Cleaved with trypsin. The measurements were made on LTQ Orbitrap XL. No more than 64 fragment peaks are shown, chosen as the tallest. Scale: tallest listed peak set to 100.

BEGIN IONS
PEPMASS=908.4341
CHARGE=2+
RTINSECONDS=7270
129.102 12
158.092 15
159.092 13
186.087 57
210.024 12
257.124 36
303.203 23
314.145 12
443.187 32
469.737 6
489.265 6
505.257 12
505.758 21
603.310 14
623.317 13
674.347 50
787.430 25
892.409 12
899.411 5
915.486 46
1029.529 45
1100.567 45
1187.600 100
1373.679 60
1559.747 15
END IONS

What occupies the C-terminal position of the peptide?
Lysine [K].

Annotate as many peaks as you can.
y(13) = 1187.600 | y(14) = 1373.679 | b(2) = 186.087 | y(7) = 674.347 | y(10) = 915.486 | y(12) = 1100.567 | y(11) = 1029.529 | b(3) = 257.124 | b(5) = 443.187 | y(8) = 787.430 | y(3) = 303.203 | y(16) = 1559.747 | a(2) = 158.092 | y(6) = 603.310 | imm(W) = 159.092 | y(1)-H2O = 129.102 | b(4) = 314.145 | y(5) = 489.265

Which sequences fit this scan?
NAAGEWSANGAIANADGVK
ID confidence: 0.99
Also possible: none

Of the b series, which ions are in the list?
b2, b3, b4 and b5.